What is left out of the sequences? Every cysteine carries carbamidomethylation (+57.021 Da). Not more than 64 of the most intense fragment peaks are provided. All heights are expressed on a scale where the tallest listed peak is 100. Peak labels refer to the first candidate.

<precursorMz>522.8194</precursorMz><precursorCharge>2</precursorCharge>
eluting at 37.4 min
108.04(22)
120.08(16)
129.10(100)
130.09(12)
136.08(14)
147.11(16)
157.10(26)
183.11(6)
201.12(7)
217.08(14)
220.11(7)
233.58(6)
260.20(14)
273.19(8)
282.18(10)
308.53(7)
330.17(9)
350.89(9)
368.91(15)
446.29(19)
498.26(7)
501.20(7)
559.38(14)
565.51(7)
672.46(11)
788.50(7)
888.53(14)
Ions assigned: [(129.10, "a2"), (157.10, "b2"), (446.29, "y4"), (147.11, "y1"), (217.08, "TD internal"), (260.20, "y2"), (559.38, "y5"), (888.53, "y8"), (130.09, "y1-NH3"), (672.46, "y6"), (330.17, "TDL internal"), (201.12, "VT internal"), (183.11, "VT-H2O internal")]
Proposed peptide: GVTDLISVLK (prob. 99%)
Precursor error: +1.5 ppm
Bonds covered: 6 of 9
Observed mass: 1043.624 Da
Order not fixed by the main ion series: G1-V2, T3-D4, S7-V8

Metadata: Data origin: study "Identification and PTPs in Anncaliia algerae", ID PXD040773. The sample was prepared from Anncaliia algerae. Spores germinated 2 h at 20 °C; polar tubes sonicated and purified by centrifugation; proteins extracted (total SDS/DTT, SDS, or sequential SDS then DTT), trypsin digested; nano-LC C18, Q Exactive HF-X, data-dependent acquisition, Mascot search. Conditions of this sample: material: purified polar tubes from germinated spores; extract: total extract: 2.5% SDS with 100 mM DTT. The proteins were cleaved with trypsin. The fragments were produced by HCD.